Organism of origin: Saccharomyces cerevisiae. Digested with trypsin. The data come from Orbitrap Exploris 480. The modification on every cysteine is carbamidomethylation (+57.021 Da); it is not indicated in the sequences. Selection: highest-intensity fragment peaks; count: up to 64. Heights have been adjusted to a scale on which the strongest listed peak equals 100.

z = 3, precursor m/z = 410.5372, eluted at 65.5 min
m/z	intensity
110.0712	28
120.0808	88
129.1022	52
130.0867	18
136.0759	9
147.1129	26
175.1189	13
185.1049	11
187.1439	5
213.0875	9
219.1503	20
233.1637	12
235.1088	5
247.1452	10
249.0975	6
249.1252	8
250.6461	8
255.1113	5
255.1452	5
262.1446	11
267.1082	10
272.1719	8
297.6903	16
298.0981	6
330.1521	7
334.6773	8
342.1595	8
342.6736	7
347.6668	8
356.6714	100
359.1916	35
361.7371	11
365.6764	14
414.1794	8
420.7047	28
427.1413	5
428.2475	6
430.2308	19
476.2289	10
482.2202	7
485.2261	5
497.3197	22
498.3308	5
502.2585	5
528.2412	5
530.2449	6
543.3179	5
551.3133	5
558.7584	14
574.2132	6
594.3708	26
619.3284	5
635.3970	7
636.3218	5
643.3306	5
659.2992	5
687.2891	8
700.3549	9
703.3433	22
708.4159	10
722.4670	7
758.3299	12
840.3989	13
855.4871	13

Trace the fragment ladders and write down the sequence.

For precursor m/z 410.5372 and charge 3+: neutral mass 1228.590 Da.

From the C-terminus, the y series, with water plus one proton (19.018) as its origin:
y1 147.1129: +128.0951 = K
y2 262.1446: +115.0317 = D
y3 359.1916: +97.0470 = P
y4 430.2308: +71.0392 = A
y5 543.3179: +113.0871 = L/I
y6 703.3433: +160.0254 = C(+57.02)
y7 840.3989: +137.0556 = H
From the last y ion up to MH+: 389.20 = a gap, left open

Partial sequence: <gap 389.20>HCLAPDK. Mass does not tell L from I, so L stands for either.

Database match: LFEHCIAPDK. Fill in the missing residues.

389.20 = LFE (calculated 389.195)
Calculated mass 1228.591 Da; observed 1228.590 Da.

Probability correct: 99%
Ions assigned:
m/z 110.07: immonium H
m/z 120.08: immonium F
m/z 129.10: y1-H2O
m/z 130.09: y1-NH3
m/z 147.11: y1
m/z 233.16: a2
m/z 262.14: y2
m/z 342.16: y3-NH3
m/z 359.19: y3
m/z 414.18: int FEH
m/z 420.70: y7++
m/z 427.14: int EHC
m/z 430.23: y4
m/z 476.23: y8-H2O++
m/z 482.22: int HCIA
m/z 485.23: y8++
m/z 543.32: y5
m/z 558.76: y9++
m/z 659.30: a5
m/z 687.29: b5
m/z 703.34: y6
m/z 840.40: y7